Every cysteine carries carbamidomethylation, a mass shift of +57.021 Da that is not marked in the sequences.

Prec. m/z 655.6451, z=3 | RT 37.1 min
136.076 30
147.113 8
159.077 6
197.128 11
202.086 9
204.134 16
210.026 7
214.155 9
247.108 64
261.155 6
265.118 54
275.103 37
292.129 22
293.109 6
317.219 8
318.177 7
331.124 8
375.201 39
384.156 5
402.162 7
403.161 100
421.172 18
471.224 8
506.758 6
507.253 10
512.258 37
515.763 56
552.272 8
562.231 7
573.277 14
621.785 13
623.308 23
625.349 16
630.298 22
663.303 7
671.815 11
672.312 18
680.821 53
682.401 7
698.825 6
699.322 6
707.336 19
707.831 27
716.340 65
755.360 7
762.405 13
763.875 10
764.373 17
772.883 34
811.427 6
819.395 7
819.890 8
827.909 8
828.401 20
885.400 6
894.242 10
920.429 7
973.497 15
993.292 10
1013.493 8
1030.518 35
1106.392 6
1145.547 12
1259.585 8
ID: EYQLATNDGPNHLHGGNK
Conf.: very high
Mods: none; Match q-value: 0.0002; Protein's organism: Segatella baroniae; Measured neutral mass: 1963.913 Da; Residues whose order the peaks leave open: E1-Q3, P10-N11, H12-L13
Fragment matches: 147.11 -> y1 | 261.16 -> y2 | 318.18 -> y3 | 375.20 -> y4 | 512.26 -> y5 | 762.41 -> y7 | 973.50 -> y9 | 1030.52 -> y10 | 515.76 -> y10^2 | 1145.55 -> y11 | 573.28 -> y11^2 | 1259.59 -> y12 | 630.30 -> y12^2 | 680.82 -> y13^2 | 716.34 -> y14^2 | 772.88 -> y15^2 | 421.17 -> b3 | 1013.49 -> y10-17 | 507.25 -> y10-17^2 | 621.79 -> y12-17^2 | 671.82 -> y13-18^2 | 672.31 -> y13-17^2 | 707.34 -> y14-18^2 | 707.83 -> y14-17^2 | 763.88 -> y15-18^2 | 764.37 -> y15-17^2 | 827.91 -> y16-18^2 | 828.40 -> y16-17^2 | 275.10 -> b2-18 | 403.16 -> b3-18 | 265.12 -> a2 | 292.13 -> YQ internal | 331.12 -> TND internal | 402.16 -> ATND internal | 136.08 -> Imm-Y

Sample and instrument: Sample: Segatella baroniae B14. Conditions of this sample: strain: B14; material: cells; medium: M2-B. Enzyme: trypsin. Instrument used: Q Exactive HF. Fragmentation used: HCD.